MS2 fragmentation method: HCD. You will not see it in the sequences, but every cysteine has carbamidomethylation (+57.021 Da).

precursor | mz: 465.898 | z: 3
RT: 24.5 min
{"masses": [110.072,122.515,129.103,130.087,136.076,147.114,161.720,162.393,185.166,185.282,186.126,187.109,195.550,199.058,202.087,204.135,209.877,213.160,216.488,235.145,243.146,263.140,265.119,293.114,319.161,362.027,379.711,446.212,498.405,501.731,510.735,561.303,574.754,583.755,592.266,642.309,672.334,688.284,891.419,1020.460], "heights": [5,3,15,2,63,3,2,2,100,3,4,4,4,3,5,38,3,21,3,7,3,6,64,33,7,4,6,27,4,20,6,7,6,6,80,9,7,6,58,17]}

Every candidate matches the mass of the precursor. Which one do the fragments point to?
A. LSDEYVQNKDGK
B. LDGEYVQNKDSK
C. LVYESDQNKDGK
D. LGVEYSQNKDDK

C.

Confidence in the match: 99%
Ions assigned: 129.103 y1-H2O, 130.087 y1-NH3, 136.076 immonium Y, 147.114 y1, 185.166 a2, 186.126 y2-H2O, 187.109 y2-NH3, 204.135 y2, 213.160 b2, 235.145 int(VY-CO), 243.146 int(NK), 263.140 int(VY), 265.119 int(YE-CO), 293.114 int(YE), 319.161 y3, 446.212 y8++, 501.731 y9-H2O++, 510.735 y9++, 561.303 y5, 583.755 y10-NH3++, 592.266 y10++, 672.334 y6-NH3, 891.419 y8, 1020.460 y9